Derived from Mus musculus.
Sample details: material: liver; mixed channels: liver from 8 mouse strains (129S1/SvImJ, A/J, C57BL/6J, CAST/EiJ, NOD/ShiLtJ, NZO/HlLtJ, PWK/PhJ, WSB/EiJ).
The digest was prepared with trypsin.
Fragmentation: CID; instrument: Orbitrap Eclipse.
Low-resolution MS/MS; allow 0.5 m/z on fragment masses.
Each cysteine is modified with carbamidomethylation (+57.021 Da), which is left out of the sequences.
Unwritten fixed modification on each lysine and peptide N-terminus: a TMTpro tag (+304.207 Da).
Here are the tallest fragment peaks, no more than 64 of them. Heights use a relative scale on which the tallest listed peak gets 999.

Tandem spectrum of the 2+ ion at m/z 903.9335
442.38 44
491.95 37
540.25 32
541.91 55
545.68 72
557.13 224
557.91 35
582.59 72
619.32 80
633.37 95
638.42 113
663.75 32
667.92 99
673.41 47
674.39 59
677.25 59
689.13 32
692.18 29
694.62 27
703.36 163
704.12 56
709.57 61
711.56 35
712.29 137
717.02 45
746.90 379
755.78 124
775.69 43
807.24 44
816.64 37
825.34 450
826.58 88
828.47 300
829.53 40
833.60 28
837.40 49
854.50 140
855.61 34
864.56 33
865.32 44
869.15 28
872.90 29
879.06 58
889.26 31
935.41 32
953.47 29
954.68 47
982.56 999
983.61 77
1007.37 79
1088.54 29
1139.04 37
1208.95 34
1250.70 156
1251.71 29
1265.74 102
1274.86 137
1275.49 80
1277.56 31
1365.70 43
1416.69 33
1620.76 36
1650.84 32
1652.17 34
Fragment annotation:
- 442.38: b1
- 557.13: b2
- 633.37: b8²⁺
- 667.92: b9-H2O²⁺
- 703.36: b10-H2O²⁺
- 712.29: b10²⁺
- 746.90: b11-H2O²⁺
- 755.78: b11²⁺
- 825.34: y7
- 828.47: b12-H2O²⁺
- 854.50: b5
- 855.61: b5 M+1
- 935.41: y8-H2O
- 953.47: y8
- 982.56: b6
- 983.61: b6 M+1
- 1250.70: y11
- 1251.71: y11 M+1
- 1265.74: b8
- 1365.70: y12
Sequence: HDPSLQPWSASYD
Conf.: 99%
Alternative assignments: none close
Chemical formula: C75[13C]7H116N18[15N]2O26
Theoretical neutral mass: 1805.8545 Da
Matched intensity: 63%
Cleavages seen: 7 of 12
Protein match: Carbonic anhydrase 3 (Ca3, P16015)
Residues: 40-52
Organism: Mus musculus
Observed mass: 1805.852 Da
Peptide ends: one end was not made by the enzyme
Residues the ladder does not order: P3-L5, P7-W8, S9-A10, Y12-D13